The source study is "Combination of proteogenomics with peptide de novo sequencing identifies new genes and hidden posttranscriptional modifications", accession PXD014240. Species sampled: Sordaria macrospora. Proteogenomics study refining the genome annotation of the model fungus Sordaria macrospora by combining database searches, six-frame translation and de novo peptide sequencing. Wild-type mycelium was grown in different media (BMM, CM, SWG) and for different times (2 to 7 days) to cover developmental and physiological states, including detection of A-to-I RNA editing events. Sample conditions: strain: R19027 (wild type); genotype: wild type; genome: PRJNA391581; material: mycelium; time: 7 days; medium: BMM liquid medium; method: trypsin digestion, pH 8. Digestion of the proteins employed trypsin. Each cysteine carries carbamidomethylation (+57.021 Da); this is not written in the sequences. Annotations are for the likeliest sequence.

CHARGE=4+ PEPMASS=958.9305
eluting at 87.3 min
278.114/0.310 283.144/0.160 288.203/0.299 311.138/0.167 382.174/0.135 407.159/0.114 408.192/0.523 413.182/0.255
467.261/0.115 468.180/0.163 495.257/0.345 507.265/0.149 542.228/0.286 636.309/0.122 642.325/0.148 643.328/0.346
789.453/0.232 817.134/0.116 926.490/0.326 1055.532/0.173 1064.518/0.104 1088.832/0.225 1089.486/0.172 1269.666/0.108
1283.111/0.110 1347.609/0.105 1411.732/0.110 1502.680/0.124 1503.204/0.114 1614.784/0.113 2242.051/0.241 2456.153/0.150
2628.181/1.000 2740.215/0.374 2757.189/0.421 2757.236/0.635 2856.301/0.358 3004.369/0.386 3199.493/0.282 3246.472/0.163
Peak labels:
  288.20 y2 +IR
  926.49 y7
  1055.53 y8 +E
  1269.67 y10 +TL
  1411.73 y12 +AA
  2242.05 y19
  2456.15 y21 +DV
  2628.18 y23 +GD
  2757.24 y24 +E
  2856.30 y25 +V
  278.11 b3 +GYG
  2740.22 y24-17
  3199.49 y28-64
  3246.47 y28-17
  283.14 int YF-28
  311.14 int YF
  408.19 int PYF
  507.27 int PYFV
  636.31 int PYFVE
Assignment: GYGYEPYFVEGDDVDTMHQAM(ox)AATLEHCVLEIR
Confidence in the match: 55%
Competing matches: GYGYEPYFVEGDDVDTM(ox)HQAMAATLEHCVLEIR - 30%
Taxon: Sordaria macrospora
Measured neutral mass: 3831.693 Da